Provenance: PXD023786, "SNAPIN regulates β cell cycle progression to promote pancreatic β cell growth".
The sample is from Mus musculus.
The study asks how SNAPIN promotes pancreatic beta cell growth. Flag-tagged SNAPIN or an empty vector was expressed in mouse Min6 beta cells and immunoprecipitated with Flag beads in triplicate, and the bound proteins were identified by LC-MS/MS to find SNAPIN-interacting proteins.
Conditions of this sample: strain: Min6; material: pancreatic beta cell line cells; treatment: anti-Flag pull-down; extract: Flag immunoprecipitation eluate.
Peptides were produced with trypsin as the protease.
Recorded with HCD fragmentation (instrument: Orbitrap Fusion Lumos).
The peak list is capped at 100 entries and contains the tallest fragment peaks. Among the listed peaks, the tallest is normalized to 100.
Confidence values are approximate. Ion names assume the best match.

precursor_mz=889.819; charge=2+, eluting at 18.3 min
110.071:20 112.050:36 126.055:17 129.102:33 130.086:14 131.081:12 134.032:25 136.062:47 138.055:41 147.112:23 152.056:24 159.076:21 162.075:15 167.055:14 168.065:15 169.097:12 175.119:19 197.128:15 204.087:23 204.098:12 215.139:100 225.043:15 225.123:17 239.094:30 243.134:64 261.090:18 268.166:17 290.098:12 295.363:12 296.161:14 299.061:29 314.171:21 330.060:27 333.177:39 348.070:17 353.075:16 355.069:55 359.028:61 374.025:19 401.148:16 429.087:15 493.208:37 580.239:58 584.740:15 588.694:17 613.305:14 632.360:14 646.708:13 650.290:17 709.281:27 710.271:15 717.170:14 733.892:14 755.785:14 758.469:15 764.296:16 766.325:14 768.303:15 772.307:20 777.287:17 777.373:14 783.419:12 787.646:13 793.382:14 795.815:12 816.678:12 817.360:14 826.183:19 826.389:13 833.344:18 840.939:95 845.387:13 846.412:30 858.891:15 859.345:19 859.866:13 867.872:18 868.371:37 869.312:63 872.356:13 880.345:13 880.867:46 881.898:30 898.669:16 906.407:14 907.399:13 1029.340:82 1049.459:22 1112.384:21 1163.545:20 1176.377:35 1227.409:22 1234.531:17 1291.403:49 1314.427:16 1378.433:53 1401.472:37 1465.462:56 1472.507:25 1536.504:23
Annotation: 147.112 -> y1 +K, 333.177 -> y3 +GE, 493.208 -> y4 +C[+57.0215], 580.239 -> y5 +S, 709.281 -> y6 +E, 869.312 -> y7 +C[+57.0215], 1029.340 -> y8 +C[+57.0215], 1176.377 -> y9 +M[+15.9949], 588.694 -> y9++, 1291.403 -> y10 +D, 1378.433 -> y11 +S, 1465.462 -> y12 +S, 1536.504 -> y13 +A, 243.134 -> b2 +EL, 314.171 -> b3 +A, 129.102 -> y1-H2O, 130.086 -> y1-NH3, 1112.384 -> y9-CH4SO, 1227.409 -> y10-CH4SO, 1401.472 -> y12-CH4SO, 1472.507 -> y13-CH4SO, 225.123 -> b2-H2O, 296.161 -> b3-H2O, 215.139 -> a2, 290.098 -> internal SSD
Possible sequences: {"ELASSDM[+15.9949]C[+57.0215]C[+57.0215]ESC[+57.0215]GEK": "very high, 99%"}
Calculated mass: 1777.6263 Da
Bond coverage: 12 of 14
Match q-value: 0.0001
Organism: Mus musculus
Measured neutral mass: 1777.623 Da
Residues whose order the peaks leave open: E1-L2, G13-E14